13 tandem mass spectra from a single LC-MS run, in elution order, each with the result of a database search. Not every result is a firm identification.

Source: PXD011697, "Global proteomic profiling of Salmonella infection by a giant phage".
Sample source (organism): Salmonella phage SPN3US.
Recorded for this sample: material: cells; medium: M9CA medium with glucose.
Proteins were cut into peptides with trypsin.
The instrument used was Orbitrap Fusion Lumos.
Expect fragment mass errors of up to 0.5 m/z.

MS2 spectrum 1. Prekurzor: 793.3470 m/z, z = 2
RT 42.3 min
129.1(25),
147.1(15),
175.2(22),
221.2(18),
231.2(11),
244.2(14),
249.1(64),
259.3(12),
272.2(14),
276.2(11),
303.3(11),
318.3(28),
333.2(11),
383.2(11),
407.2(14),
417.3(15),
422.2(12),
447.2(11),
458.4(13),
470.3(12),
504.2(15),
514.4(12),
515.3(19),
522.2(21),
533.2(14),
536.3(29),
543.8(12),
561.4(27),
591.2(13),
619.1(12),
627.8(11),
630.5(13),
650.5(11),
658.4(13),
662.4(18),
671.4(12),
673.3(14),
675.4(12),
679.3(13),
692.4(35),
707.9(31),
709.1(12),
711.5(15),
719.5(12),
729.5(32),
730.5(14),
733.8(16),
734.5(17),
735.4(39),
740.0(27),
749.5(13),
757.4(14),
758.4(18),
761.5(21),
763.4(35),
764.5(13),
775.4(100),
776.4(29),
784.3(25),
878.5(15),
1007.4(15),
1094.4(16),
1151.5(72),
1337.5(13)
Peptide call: M[+15.9949]TSVGSQ[+0.9840]DTTGPMTR [99%]
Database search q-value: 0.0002
Explained peaks:
mz,ion
175.2,y1+
276.2,y2+
407.2,y3+
504.2,y4+
561.4,y5+
662.4,y6+
763.4,y7+
878.5,y8+
1094.4,y10+
1151.5,y11+
1337.5,y13+
249.1,b2+
231.2,b2-H2O+
417.3,b4-H2O+
221.2,a2+
1007.4,y9+ or b10-H2O+
784.3,prec-H2O++
764.5,y7+ isotope

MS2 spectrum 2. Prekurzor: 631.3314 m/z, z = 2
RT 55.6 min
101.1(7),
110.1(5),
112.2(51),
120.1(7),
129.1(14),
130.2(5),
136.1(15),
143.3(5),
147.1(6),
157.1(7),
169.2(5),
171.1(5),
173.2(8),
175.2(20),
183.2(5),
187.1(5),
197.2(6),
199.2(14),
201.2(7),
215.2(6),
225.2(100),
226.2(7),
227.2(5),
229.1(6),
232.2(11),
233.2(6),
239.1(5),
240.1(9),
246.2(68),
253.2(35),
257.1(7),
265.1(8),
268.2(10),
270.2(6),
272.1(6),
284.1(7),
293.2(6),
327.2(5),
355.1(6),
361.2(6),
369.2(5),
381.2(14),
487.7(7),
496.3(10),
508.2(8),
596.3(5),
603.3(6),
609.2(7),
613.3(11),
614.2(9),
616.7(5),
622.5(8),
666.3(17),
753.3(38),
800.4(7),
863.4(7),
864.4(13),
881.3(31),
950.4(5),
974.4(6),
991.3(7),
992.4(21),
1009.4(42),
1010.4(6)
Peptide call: [+26.0157]-LLQQSGTFDAR [85%]
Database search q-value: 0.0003
Explained peaks:
mz,ion
175.2,y1+
246.2,y2+
361.2,y3+
508.2,y4+
609.2,y5+
666.3,y6+
753.3,y7+
881.3,y8+
1009.4,y9+
253.2,b2+
381.2,b3+
596.3,b5+
157.1,y1-H2O+
229.1,y2-NH3+
863.4,y8-H2O+
864.4,y8-NH3+
992.4,y9-NH3+
496.3,y9-H2O++
112.2,a1+
225.2,a2+
622.5,prec-H2O++
120.1,imm F
1010.4,y9+ isotope

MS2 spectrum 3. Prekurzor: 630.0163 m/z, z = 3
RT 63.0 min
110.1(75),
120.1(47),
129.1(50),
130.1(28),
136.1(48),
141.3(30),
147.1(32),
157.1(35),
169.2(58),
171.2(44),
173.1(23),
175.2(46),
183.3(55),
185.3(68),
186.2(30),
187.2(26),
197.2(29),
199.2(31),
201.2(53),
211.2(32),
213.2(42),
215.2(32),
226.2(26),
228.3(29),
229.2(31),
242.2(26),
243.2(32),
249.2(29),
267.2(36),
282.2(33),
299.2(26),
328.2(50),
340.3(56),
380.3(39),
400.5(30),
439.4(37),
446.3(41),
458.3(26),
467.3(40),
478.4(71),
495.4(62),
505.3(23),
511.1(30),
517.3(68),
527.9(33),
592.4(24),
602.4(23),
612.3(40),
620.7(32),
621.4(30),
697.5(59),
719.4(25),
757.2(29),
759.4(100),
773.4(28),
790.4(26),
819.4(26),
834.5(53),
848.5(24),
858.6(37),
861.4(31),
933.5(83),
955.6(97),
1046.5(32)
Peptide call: DLEHPIEVPVGK[+57.0215]ATLGR [75%]
Explained peaks:
mz,ion
175.2,y1+
173.1,y3++
446.3,y4+
517.3,y5+
759.4,y7+
858.6,y8+
955.6,y9+
478.4,y9++
527.9,y10++
697.5,y13++
229.2,b2+
834.5,b7+
933.5,b8+
467.3,b8++
157.1,y1-H2O+
757.2,y14-H2O++
848.5,b16-H2O++
201.2,a2+
458.3,b8-H2O++ or b12+++
592.4,y11++ or b5+
110.1,imm H

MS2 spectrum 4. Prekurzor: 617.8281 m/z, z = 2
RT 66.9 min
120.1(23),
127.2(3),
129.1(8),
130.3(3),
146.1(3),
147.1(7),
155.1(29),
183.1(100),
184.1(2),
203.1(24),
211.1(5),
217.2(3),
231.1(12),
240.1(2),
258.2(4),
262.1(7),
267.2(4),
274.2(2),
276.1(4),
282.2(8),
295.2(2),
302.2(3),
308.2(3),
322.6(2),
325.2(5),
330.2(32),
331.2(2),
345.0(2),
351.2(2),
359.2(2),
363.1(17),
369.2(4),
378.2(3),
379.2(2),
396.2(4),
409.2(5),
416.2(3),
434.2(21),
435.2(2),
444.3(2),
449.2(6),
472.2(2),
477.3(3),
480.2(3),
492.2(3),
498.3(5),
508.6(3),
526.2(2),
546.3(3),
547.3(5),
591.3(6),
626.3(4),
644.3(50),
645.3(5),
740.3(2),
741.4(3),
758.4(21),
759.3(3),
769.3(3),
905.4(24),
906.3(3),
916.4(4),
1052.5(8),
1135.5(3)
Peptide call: [+26.0157]-VGFFNPIASEK [85%]
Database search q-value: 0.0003
Explained peaks:
mz,ion
147.1,y1+
276.1,y2+
363.1,y3+
434.2,y4+
547.3,y5+
644.3,y6+
322.6,y6++
758.4,y7+
905.4,y8+
1052.5,y9+
183.1,b2+
330.2,b3+
477.3,b4+
591.3,b5+
129.1,y1-H2O+
258.2,y2-H2O+
416.2,y4-H2O+
626.3,y6-H2O+
740.3,y7-H2O+
741.4,y7-NH3+
155.1,a2+
302.2,a3+
449.2,a4+
120.1,imm F
435.2,y4+ isotope
645.3,y6+ isotope
759.3,y7+ isotope
906.3,y8+ isotope

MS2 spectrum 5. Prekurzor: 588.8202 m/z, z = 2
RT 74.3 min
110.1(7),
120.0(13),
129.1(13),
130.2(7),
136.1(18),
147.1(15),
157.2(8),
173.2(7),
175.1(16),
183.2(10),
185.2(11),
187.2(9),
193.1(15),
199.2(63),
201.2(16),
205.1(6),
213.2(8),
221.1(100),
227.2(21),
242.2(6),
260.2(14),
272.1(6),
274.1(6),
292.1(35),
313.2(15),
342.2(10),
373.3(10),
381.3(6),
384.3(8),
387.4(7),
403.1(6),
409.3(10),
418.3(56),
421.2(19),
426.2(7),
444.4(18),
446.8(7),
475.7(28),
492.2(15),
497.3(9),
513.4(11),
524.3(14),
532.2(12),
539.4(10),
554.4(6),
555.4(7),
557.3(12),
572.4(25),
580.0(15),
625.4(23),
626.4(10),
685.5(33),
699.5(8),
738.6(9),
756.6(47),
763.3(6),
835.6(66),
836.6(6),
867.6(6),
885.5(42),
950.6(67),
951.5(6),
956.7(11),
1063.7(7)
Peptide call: M[+31.9898]GAEAIQALLK [85%]
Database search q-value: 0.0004
Explained peaks:
mz,ion
147.1,y1+
260.2,y2+
373.3,y3+
444.4,y4+
572.4,y5+
685.5,y6+
756.6,y7+
885.5,y8+
956.7,y9+
221.1,b2+
292.1,b3+
421.2,b4+
492.2,b5+
129.1,y1-H2O+
242.2,y2-H2O+
426.2,y4-H2O+
554.4,y5-H2O+
555.4,y5-NH3+
738.6,y7-H2O+
867.6,y8-H2O+
274.1,b3-H2O+
403.1,b4-H2O+
136.1,a1+
193.1,a2+
580.0,prec-H2O++

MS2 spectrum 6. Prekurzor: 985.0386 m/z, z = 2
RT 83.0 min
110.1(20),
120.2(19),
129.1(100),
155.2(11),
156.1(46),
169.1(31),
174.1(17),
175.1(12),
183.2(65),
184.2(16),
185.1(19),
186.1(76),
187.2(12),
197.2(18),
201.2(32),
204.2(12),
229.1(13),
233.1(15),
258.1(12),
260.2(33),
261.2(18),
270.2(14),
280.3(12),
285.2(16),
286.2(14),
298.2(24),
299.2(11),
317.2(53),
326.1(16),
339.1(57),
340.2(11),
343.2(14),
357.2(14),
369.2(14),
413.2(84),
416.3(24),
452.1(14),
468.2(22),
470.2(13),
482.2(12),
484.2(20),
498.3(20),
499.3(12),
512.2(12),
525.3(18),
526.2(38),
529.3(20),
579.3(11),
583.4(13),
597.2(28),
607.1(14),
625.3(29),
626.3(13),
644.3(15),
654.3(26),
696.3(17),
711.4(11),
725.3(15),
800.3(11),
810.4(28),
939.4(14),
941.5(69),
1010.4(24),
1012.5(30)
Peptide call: [+42.0106]-WKEGEATLAPSLDLVGKI [90%]
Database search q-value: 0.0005
Explained peaks:
mz,ion
260.2,y2+
317.2,y3+
416.3,y4+
529.3,y5+
644.3,y6+
941.5,y9+
1012.5,y10+
229.1,b1+
357.2,b2+
339.1,b2-H2O+
468.2,b3-H2O+
525.3,b4-H2O+
526.2,b4-NH3+
654.3,b5-H2O+
725.3,b6-H2O+
939.4,b8-H2O+
1010.4,b9-H2O+
201.2,a1+

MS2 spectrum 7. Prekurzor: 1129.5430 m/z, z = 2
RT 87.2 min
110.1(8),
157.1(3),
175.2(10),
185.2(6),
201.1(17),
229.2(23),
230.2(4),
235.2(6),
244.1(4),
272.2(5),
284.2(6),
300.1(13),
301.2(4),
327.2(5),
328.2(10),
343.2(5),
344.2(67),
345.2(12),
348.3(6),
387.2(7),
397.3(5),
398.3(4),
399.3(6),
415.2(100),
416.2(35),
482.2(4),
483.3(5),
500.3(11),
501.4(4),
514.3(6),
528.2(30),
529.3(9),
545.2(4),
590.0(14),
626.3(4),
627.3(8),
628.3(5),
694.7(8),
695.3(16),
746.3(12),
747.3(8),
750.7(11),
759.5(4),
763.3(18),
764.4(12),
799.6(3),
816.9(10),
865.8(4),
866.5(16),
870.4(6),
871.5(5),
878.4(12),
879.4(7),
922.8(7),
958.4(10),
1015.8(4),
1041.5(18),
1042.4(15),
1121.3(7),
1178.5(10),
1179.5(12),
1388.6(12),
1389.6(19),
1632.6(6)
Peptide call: DLDAIVNEPLHYDW[+31.9898]EQLR [90%]
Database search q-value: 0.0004
Explained peaks:
mz,ion
175.2,y1+
545.2,y4+
763.3,y5+
878.4,y6+
1041.5,y7+
1178.5,y8+
1388.6,y10+
694.7,y10++
759.5,y11++
958.4,y15++
1015.8,y16++
229.2,b2+
344.2,b3+
415.2,b4+
528.2,b5+
627.3,b6+
870.4,b8+
157.1,y1-H2O+
399.3,y3-NH3+
746.3,y5-NH3+
397.3,b4-H2O+
201.1,a2+
387.2,a4+
500.3,a5+
110.1,imm H
529.3,b5+ isotope
747.3,y5-NH3+ isotope
871.5,b8+ isotope
879.4,y6+ isotope
1042.4,y7+ isotope

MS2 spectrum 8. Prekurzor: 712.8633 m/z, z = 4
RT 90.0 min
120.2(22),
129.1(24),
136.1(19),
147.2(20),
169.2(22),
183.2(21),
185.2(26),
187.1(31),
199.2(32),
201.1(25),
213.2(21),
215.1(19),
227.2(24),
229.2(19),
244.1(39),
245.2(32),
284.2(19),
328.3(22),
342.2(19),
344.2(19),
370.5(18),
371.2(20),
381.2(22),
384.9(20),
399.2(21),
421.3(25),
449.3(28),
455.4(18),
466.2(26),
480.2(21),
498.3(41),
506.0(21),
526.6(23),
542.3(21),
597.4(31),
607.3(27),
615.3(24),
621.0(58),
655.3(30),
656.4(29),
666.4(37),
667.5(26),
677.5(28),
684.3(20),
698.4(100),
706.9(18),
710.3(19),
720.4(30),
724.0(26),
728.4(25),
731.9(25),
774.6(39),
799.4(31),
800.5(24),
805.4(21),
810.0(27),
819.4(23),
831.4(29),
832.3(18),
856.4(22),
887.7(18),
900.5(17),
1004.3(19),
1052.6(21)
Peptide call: EGETVVLLDGSEATLNADTLVIADHHK with an M+1 precursor [35%] or EGETVVLLDGSEATLN[+0.9840]ADTLVIADHHK [10%]
Explained peaks, assuming the first:
mz,ion
147.2,y1+
284.2,y2+
421.3,y3+
607.3,y5+
720.4,y6+
819.4,y7+
724.0,y13++
774.6,y14++
810.0,y15++
1004.3,y19++
187.1,b2+
615.3,b6+
728.4,b7+
129.1,y1-H2O+
169.2,b2-H2O+
399.2,b4-H2O+
597.4,b6-H2O+
710.3,b7-H2O+

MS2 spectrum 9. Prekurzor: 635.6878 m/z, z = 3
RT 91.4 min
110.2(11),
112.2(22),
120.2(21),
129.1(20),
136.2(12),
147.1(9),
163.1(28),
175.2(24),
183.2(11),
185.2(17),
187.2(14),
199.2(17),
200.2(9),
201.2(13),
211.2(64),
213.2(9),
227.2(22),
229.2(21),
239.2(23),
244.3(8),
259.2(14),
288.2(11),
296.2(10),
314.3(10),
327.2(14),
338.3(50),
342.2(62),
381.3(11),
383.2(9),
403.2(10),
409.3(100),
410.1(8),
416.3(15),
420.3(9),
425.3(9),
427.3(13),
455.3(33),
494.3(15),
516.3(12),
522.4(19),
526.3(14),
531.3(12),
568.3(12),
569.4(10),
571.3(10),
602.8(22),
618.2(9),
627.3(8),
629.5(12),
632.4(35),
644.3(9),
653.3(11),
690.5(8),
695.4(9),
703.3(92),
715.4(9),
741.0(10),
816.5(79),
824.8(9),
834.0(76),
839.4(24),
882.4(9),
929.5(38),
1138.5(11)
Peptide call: [+26.0157]-VLGETIKDALGEHILDR [85%]
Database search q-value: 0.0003
Explained peaks:
mz,ion
175.2,y1+
403.2,y3+
516.3,y4+
653.3,y5+
327.2,y5++
839.4,y7+
420.3,y7++
342.2,y9+++
1138.5,y10+
690.5,y12++
741.0,y13++
834.0,y15++
239.2,b2+
296.2,b3+
425.3,b4+
526.3,b5+
882.4,b8+
627.3,b12++
695.4,b13++
211.2,a2+
110.2,imm H

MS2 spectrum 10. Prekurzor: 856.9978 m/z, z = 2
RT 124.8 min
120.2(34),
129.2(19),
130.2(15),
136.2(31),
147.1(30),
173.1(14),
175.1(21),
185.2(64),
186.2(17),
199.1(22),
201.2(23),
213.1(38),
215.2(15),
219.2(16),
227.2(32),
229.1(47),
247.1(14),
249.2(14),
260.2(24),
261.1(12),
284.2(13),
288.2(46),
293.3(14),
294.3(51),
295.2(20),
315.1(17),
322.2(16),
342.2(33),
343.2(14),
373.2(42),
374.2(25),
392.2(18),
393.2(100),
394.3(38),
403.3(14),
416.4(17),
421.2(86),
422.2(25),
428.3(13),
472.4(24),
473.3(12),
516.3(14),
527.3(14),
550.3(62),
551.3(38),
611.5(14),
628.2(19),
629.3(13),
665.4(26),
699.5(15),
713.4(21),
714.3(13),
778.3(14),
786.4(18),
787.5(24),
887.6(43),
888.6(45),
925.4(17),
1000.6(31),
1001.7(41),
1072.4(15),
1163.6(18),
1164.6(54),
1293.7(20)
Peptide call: [-18.0106]-EPIVEYLTSNIVLLK [70%]
Explained peaks:
mz,ion
147.1,y1+
260.2,y2+
373.2,y3+
472.4,y4+
699.5,y6+
786.4,y7+
887.6,y8+
1000.6,y9+
1163.6,y10+
322.2,b3+
421.2,b4+
550.3,b5+
713.4,b6+
129.2,y1-H2O+
403.3,b4-H2O+
294.3,a3+
136.2,imm Y
422.2,b4+ isotope
714.3,b6+ isotope

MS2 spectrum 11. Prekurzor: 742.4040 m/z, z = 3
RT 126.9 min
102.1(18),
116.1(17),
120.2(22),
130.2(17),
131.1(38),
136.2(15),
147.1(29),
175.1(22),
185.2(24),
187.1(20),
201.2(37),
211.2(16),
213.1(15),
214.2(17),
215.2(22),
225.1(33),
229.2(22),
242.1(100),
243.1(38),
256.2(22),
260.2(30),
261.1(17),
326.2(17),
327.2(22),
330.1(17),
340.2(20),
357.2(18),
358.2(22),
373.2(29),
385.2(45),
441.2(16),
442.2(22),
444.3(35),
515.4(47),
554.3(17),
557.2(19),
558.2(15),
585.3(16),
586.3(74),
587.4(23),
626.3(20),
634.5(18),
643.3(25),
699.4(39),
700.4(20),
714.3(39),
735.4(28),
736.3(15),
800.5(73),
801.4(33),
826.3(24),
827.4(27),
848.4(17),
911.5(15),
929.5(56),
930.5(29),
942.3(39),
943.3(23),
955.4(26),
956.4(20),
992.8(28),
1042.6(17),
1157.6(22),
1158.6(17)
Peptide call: IQPSAEGE[+14.0157]ELDLETLAAALLK [60%] or IQPSAE[+14.0157]GEELDLETLAAALLK [15%] or IQPSAEGEE[+14.0157]LDLETLAAALLK [10%]
Explained peaks, assuming the first:
mz,ion
147.1,y1+
260.2,y2+
373.2,y3+
187.1,y3++
444.3,y4+
515.4,y5+
586.3,y6+
699.4,y7+
800.5,y8+
929.5,y9+
1042.6,y10+
1157.6,y11+
242.1,b2+
626.3,b6+
826.3,b8+
955.4,b9+
214.2,a2+
587.4,y6+ isotope
801.4,y8+ isotope
930.5,y9+ isotope
1158.6,y11+ isotope

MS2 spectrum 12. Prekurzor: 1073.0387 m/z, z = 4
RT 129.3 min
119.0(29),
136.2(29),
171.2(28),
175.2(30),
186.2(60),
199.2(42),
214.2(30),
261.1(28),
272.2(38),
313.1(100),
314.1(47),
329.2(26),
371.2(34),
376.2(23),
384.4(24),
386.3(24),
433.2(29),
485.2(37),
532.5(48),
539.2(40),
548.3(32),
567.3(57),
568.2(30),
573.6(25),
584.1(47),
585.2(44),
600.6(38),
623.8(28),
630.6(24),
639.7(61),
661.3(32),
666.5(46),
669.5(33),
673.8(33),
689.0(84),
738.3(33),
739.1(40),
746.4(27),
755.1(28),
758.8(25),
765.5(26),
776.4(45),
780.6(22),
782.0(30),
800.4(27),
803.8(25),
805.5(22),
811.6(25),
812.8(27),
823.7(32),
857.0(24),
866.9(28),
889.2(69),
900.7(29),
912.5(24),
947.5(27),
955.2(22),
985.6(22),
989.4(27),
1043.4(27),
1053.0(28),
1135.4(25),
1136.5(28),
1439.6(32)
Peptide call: KLEEHGALANTIVVVATASESAALQYLAPYAGC[+57.0215]AM[+15.9949]GEYFR with an M+1 precursor [25%]
Explained peaks:
mz,ion
175.2,y1+
485.2,y3+
889.2,y7+
811.6,y14++
371.2,b3+
186.2,b3++
765.5,b7+
532.5,b10++
639.7,b12++
689.0,b13++
738.3,b14++
823.7,b16++
800.4,y6-H2O+
214.2,a2+
1136.5,a11+
755.1,y13++ or b23+++
136.2,imm Y

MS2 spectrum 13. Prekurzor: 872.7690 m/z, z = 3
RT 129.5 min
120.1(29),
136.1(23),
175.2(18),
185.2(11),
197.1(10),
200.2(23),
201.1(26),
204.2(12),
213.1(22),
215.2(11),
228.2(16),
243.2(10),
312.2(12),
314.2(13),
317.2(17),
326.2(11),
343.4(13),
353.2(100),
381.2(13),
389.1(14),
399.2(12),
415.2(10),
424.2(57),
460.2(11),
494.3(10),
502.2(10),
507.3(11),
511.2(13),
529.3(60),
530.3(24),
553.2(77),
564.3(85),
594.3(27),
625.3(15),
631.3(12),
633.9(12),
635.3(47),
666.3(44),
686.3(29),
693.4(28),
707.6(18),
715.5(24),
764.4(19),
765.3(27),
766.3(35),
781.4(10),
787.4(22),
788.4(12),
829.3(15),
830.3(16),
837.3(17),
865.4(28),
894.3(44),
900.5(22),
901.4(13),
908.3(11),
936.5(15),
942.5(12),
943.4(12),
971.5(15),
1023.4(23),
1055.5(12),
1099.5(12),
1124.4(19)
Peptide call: NIM[+15.9949]EAHGLTNAN[+0.9840]FMIINSVPDLGK [35%] or NIM[+15.9949]EAHGLTN[+0.9840]ANFMIINSVPDLGK [15%] or DHDTGVSPVFAGGIEYAITPEIATR [10%] or NIM[+15.9949]EAHGLTNANFMIINSVPDLGK with an M+1 precursor [10%]
Explained peaks, assuming the first:
mz,ion
204.2,y2+
317.2,y3+
529.3,y5+
715.5,y7+
942.5,y9+
1055.5,y10+
228.2,b2+
781.4,b14++
894.3,b16++
511.2,y5-H2O+
865.4,b8-NH3+
200.2,a2+
415.2,y4-NH3+ or y8++
120.1,imm F
530.3,y5+ isotope